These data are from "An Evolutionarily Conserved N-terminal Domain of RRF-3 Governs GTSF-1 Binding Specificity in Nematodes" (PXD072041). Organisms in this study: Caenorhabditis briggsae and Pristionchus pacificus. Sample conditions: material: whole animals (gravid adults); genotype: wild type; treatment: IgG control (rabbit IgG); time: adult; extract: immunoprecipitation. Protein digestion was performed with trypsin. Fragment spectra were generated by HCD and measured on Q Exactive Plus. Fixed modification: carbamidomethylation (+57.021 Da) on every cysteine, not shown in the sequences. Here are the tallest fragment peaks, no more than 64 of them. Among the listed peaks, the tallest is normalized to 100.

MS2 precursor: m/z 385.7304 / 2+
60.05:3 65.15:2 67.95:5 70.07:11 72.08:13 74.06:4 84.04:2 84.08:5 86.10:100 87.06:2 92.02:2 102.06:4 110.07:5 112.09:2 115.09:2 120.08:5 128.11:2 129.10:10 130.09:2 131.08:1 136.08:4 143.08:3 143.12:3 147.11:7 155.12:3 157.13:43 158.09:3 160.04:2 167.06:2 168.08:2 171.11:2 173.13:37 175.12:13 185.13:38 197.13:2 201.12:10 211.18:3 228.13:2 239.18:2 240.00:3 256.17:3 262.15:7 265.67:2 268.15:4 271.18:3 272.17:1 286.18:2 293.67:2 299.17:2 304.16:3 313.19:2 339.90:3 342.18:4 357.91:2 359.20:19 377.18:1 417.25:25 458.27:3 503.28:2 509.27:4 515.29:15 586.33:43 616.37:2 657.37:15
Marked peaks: 175.12 [y1] | 586.33 [y5] | 293.67 [y5^2+] | 657.37 [y6] | 185.13 [b2] | 299.17 [b3] | 158.09 [y1-NH3] | 228.13 [y4-NH3^2+] | 157.13 [a2] | 271.18 [a3] | 173.13 [internal SI-CO] | 201.12 [internal SI] | 60.05 [immonium S] | 70.07 [immonium P] | 86.10 [immonium L/I] | 87.06 [immonium N] | 112.09 [immonium R-NH3]
Match: LANPSIR
Match confidence: 0.15
Other contenders: LANPSLR, probability 0.15